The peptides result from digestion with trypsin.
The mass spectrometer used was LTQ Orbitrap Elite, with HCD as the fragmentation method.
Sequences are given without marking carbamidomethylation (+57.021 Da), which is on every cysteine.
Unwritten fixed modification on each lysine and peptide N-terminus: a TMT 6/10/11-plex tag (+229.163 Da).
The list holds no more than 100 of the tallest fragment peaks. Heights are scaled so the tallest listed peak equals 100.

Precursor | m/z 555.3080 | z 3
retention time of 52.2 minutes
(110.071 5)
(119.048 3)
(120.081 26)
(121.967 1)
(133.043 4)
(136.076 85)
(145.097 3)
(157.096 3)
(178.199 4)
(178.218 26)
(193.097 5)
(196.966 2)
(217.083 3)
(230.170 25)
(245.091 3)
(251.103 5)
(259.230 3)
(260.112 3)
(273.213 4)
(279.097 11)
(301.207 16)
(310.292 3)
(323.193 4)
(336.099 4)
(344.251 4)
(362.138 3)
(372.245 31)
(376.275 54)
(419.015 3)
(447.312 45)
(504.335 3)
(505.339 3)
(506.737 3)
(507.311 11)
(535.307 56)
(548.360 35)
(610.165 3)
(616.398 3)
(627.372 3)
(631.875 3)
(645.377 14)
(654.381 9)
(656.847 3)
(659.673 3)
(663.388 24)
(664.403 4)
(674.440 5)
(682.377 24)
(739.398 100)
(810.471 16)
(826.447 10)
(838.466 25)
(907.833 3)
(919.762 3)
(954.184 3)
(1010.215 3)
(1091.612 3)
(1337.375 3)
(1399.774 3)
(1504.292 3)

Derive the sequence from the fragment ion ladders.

Charge 3+ and m/z 555.3080 put the neutral mass of the precursor at 1662.902 Da.

y ladder, starting at 19.018 for water plus a proton, read from the C-terminus:
y1 376.275: +357.257 = K(+229.16)
y2 447.312: +71.037 = A
y3 548.360: +101.048 = T
y4 663.388: +115.028 = D
y5 826.447: +163.059 = Y
Subtract the last y ion from the whole peptide (MH+): 837.46 = residues left unassigned

b series, read from the N-terminus, beginning at a proton (1.007):
b1 301.207: +300.200 = A with the terminal +229.16
b2 372.245: +71.038 = A
b3 535.307: +163.062 = Y
b4 682.377: +147.070 = F
b5 739.398: +57.021 = G
b6 838.466: +99.068 = V

Calculated mass 1662.902 Da; matched peptide AAYFGVYDTAK.

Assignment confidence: 99%
Explained peaks:
b5	739.398
imm(Y)	136.076
b3	535.307
y1	376.275
y2	447.312
y3	548.360
b2	372.245
imm(F)	120.081
b6	838.466
intact tag	230.170
b4	682.377
y4	663.388
a6	810.471
b1	301.207
y4-H2O	645.377
a3	507.311
internal YD	279.097
y5	826.447
a4	654.381
internal YD-CO	251.103
a1	273.213
a2	344.251
y4-H2O(2+)	323.193
internal DT	217.083
internal GV	157.096